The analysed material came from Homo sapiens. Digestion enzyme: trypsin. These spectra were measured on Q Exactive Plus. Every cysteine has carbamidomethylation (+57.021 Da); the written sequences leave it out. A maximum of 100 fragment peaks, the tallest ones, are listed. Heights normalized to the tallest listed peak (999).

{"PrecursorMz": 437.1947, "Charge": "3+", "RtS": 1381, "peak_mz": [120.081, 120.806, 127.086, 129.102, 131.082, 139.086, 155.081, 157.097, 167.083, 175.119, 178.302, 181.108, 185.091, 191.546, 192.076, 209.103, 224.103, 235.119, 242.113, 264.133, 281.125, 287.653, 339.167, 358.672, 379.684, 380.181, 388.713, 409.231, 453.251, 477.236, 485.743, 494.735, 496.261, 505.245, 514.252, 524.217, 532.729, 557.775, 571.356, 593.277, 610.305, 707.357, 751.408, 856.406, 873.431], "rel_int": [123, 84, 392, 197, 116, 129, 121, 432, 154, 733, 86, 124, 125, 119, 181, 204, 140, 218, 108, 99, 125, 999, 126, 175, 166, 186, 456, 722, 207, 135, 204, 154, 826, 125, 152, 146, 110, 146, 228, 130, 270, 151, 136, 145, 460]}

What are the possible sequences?
PSGPPS(ph)PNSPHR, probability 99%

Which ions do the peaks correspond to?
496.261 = y4+ | 175.119 = y1+ | 409.231 = y3+ | 873.431 = y8-H3PO4+ | 157.097 = a2+ | 127.086 = int GP-CO | 610.305 = y5+ | 235.119 = int PH | 485.743 = y9-H3PO4++ | 167.083 = b2-H2O+ | 514.252 = y10-H3PO4++ | 707.357 = y6+ | 557.775 = y11-H3PO4++ | 224.103 = b3-H2O+ | 593.277 = y5-NH3+ | 339.167 = b4+ | 505.245 = b6-H3PO4+ | 185.091 = b2+ | 155.081 = int GP | 242.113 = b3+

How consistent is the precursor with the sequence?
Theoretical m/z = 437.1943, thus error = +0.8 ppm.

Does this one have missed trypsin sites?
None present.

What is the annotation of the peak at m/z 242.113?
The peak at m/z 242.113 is the ion b3+, which here means the first 3 residues (PSG), charge 1+.

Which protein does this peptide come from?
Serine/threonine-protein kinase MRCK beta (CDC42BPB, Q9Y5S2), residues 1685 to 1696.